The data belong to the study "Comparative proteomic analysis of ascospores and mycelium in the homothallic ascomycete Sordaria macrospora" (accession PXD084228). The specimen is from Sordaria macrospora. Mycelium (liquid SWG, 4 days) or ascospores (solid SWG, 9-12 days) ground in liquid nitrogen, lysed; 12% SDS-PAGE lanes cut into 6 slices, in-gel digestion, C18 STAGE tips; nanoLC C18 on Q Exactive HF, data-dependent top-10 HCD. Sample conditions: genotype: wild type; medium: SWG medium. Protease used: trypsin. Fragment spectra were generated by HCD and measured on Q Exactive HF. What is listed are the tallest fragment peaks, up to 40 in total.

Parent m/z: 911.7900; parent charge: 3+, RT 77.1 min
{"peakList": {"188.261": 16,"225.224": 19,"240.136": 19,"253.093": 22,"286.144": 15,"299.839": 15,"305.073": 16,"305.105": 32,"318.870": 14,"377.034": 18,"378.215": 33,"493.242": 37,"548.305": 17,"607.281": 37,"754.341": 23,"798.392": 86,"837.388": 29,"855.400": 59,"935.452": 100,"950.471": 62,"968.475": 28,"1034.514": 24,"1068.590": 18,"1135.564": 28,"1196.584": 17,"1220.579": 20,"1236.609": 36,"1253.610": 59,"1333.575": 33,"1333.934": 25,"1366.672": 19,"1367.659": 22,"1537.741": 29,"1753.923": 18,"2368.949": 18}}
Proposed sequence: [Formyl]-VIHDNFTIVEGLMTTVHSYTATQK (high, 90%)
Modifications: formylation on the N-terminus
Chemical formula: C121H189N31O39S
Error: +0.1 ppm
Share of listed intensity explained: 72%
Backbone bonds with an ion: 15 of 23
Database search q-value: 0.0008
Source protein: Glyceraldehyde-3-phosphate dehydrogenase (GPD, Q8WZN0)
Organism: Sordaria macrospora
Order not shown by the fragments: V1-H3, V9-E10, S18-Y19, T20-K24
Annotation: 548.305 [y5] | 798.392 [y7] | 935.452 [y8] | 1034.514 [y9] | 1135.564 [y10] | 1236.609 [y11] | 1367.659 [y12] | 1537.741 [y14] | 378.215 [b3] | 493.242 [b4] | 607.281 [b5] | 754.341 [b6] | 855.400 [b7] | 968.475 [b8] | 1196.584 [b10] | 1253.610 [b11] | 1366.672 [b12] | 837.388 [b7-H2O] | 950.471 [b8-H2O] | 253.093 [internal HD]